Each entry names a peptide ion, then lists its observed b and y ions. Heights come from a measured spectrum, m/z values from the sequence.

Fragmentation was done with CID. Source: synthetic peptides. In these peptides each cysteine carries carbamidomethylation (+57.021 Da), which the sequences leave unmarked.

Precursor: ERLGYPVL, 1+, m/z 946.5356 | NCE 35
286.15	5	b2
328.22	9	y3
399.24	1	b3
456.26	4	b4
491.29	2	y4
548.31	1	y5
619.32	19	b5
661.39	2	y6
716.37	2	b6
815.44	35	b7
817.49	100	y7

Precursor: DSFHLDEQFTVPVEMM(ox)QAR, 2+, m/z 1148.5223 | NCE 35
374.21	1	y3
487.19	3	b4
521.25	1	y4
560.24	1	b9^2+
589.29	1	y10^2+
600.28	6	b5
610.76	2	b10^2+
652.29	5	y5
660.30	1	b11^2+
715.30	6	b6
758.36	1	b13^2+
781.33	7	y6
791.37	1	y13^2+
844.35	9	b7
880.40	1	y7
888.40	1	b15^2+
905.43	1	y15^2+
972.41	13	b8
973.96	6	y16^2+
977.45	100	y8
1047.49	4	y17^2+
1076.52	15	y9
1091.01	9	y18^2+
1119.47	18	b9
1177.57	13	y10
1220.52	5	b10
1319.59	37	b11
1324.64	13	y11
1416.64	1	b12
1452.70	4	y12
1515.71	3	b13
1581.74	5	y13
1644.75	2	b14
1696.77	8	y14
1775.79	1	b15
1809.85	4	y15

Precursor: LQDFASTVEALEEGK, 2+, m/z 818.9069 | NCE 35
242.15	5	b2
333.18	6	y3
357.18	13	b3
388.20	1	y7^2+
462.22	23	y4
488.25	1	y9^2+
504.25	7	b4
567.29	1	y11^2+
575.28	32	b5
575.30	32	y5
640.82	1	y12^2+
646.34	25	y6
662.31	6	b6
698.34	1	y13^2+
762.36	7	y14^2+
763.36	7	b7
775.38	58	y7
862.43	10	b8
874.45	32	y8
975.50	36	y9
991.47	7	b9
1062.51	100	b10
1062.53	100	y10
1133.57	59	y11
1175.59	13	b11
1280.64	26	y12
1304.64	7	b12
1395.66	79	y13
1433.68	7	b13
1490.70	2	b14
1523.72	1	y14

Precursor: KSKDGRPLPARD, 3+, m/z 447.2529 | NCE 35
134.04	1	y1
181.10	1	y3^2+
216.13	2	b2
229.62	1	y4^2+
230.13	1	b4^2+
286.16	1	y5^2+
290.15	1	y2
334.69	2	y6^2+
336.69	6	b6^2+
344.23	2	b3
361.18	1	y3
385.22	2	b7^2+
412.74	3	y7^2+
441.25	90	y8^2+
441.76	90	b8^2+
458.24	4	y4
459.26	12	b4
490.29	1	b9^2+
498.76	12	y9^2+
516.28	2	b5
525.81	3	b10^2+
562.81	13	y10^2+
571.32	3	y5
606.33	100	y11^2+
668.37	13	y6
672.38	1	b6
769.43	1	b7
824.47	1	y7
881.50	1	y8
882.52	1	b8
979.57	1	b9
996.52	1	y9

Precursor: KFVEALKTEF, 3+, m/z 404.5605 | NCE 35
166.09	23	y1
188.12	1	b3^2+
252.64	2	b4^2+
276.17	1	b2
288.16	4	b5^2+
295.13	2	y2
319.18	6	y5^2+
344.71	9	b6^2+
354.70	7	y6^2+
375.24	2	b3
396.18	4	y3
408.75	1	b7^2+
419.22	1	y7^2+
459.28	1	b8^2+
468.76	1	y8^2+
504.28	7	b4
523.80	100	b9^2+
524.27	54	y4
542.29	1	y9^2+
575.32	12	b5
637.36	5	y5
688.40	4	b6
708.39	2	y6
816.50	1	b7
837.44	1	y7
917.55	1	b8

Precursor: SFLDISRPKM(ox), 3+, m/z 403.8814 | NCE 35
166.05	1	y1
196.10	1	y3^2+
235.11	10	b2
274.15	1	y4^2+
294.15	1	y2
317.67	1	y5^2+
348.19	4	b3
374.21	3	y6^2+
391.20	1	y3
410.22	1	b7^2+
431.73	10	y7^2+
463.22	1	b4
488.27	100	y8^2+
522.80	1	b9^2+
547.30	1	y4
561.80	2	y9^2+
576.30	2	b5
634.33	1	y5
663.33	1	b6
747.42	1	y6
819.44	1	b7
862.45	1	y7
916.49	1	b8
975.53	1	y8

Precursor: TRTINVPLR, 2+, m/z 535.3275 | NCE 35
175.12	39	y1
258.16	17	b2
288.20	2	y2
293.67	1	b5^2+
343.20	4	b6^2+
356.23	1	y6^2+
359.20	6	b3
385.26	61	y3
391.73	6	b7^2+
406.75	1	y7^2+
448.27	1	b8^2+
472.29	4	b4
484.32	37	y4
484.80	37	y8^2+
586.33	23	b5
598.37	44	y5
685.40	81	b6
711.45	40	y6
782.45	2	b7
812.50	100	y7
895.54	60	b8
968.60	1	y8

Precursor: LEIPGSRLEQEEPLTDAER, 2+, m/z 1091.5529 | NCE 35
356.22	2	b3
375.20	19	y3
453.27	1	b4
490.23	3	y4
498.28	1	b9^2+
510.29	1	b5
530.25	1	y9^2+
591.27	2	y5
594.28	1	y10^2+
597.32	1	b6
658.80	1	y11^2+
691.35	1	b12^2+
704.36	1	y6
715.34	1	y12^2+
753.43	6	b7
793.39	2	y13^2+
796.42	1	b14^2+
801.41	39	y7
836.91	1	y14^2+
865.42	4	y15^2+
866.51	4	b8
913.95	13	y16^2+
930.45	15	y8
939.98	1	b17^2+
970.49	100	y17^2+
995.55	16	b9
1004.50	1	b18^2+
1035.01	3	y18^2+
1059.50	11	y9
1123.61	3	b10
1187.55	12	y10
1252.65	14	b11
1316.60	2	y11
1381.70	27	b12
1429.68	6	y12
1478.75	1	b13
1585.78	1	y13
1591.83	3	b14
1692.88	1	b15
1729.84	1	y15
1807.91	23	b16
1826.89	1	y16
1878.94	1	b17

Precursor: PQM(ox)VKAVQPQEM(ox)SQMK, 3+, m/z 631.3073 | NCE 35
226.12	9	b2
247.13	1	y4^2+
278.15	4	y2
320.64	2	y5^2+
336.18	1	b6^2+
373.15	5	b3
385.16	4	y6^2+
385.72	4	b7^2+
406.21	1	y3
449.19	4	y7^2+
449.74	12	b8^2+
472.22	14	b4
493.24	5	y4
497.72	100	y8^2+
561.75	6	y9^2+
562.30	5	b10^2+
600.32	31	b5
611.28	13	y10^2+
640.28	4	y5
671.35	5	b6
700.34	2	b12^2+
710.85	5	y12^2+
743.86	3	b13^2+
760.38	9	y13^2+
769.32	15	y6
770.42	15	b7
807.88	4	b14^2+
833.90	64	y14^2+
873.40	8	b15^2+
897.38	8	y7
897.93	8	y15^2+
898.48	35	b8
994.43	73	y8
995.53	30	b9
1122.49	3	y9
1123.59	2	b10
1221.56	1	y10
1292.60	1	y11

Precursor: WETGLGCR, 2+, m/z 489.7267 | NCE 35
175.12	2	y1
253.13	5	y4^2+
316.13	45	b2
332.17	1	y6^2+
335.15	2	y2
392.17	22	y3
396.69	1	y7^2+
417.18	10	b3
474.20	2	b4
505.26	6	y4
562.28	19	y5
587.28	9	b5
644.30	1	b6
663.32	100	y6
792.37	7	y7
804.33	2	b7

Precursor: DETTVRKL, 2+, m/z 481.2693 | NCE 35
245.08	41	b2
258.19	1	y4^2+
260.20	11	y2
308.71	3	y5^2+
346.12	16	b3
351.67	3	b6^2+
359.23	100	y6^2+
415.72	76	b7^2+
416.30	76	y3
423.76	96	y7^2+
447.17	6	b4
515.37	30	y4
546.24	2	b5
616.41	49	y5
702.34	20	b6
717.46	61	y6
830.44	10	b7
846.50	1	y7

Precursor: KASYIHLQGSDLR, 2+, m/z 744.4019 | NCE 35
287.17	1	b3
288.20	76	y2
338.17	1	y6^2+
403.23	2	y3
407.23	1	b7^2+
450.23	4	b4
463.25	5	y8^2+
471.26	1	b8^2+
490.26	2	y4
519.79	3	y9^2+
543.29	1	b10^2+
547.28	19	y5
563.32	14	b5
601.32	4	y10^2+
644.84	24	y11^2+
657.35	7	b12^2+
675.34	26	y6
680.35	33	y12^2+
700.38	19	b6
788.43	40	y7
813.46	23	b7
925.48	91	y8
941.52	14	b8
998.54	3	b9
1038.57	24	y9
1085.57	2	b10
1200.60	100	b11
1201.63	55	y10
1288.66	7	y11
1313.68	4	b12
1359.70	4	y12

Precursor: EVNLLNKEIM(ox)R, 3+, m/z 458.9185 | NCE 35
161.58	1	y2^2+
175.12	4	y1
218.12	5	y3^2+
229.12	9	b2
282.64	1	y4^2+
322.15	26	y2
343.16	3	b3
346.69	24	y5^2+
403.71	100	y6^2+
406.24	1	b7^2+
435.24	36	y3
460.26	7	y7^2+
470.76	1	b8^2+
516.80	28	y8^2+
527.30	1	b9^2+
564.28	19	y4
569.33	1	b5
573.82	53	y9^2+
623.35	1	y10^2+
683.37	1	b6
692.38	7	y5
806.42	1	y6
811.47	1	b7
940.51	1	b8
1053.59	1	b9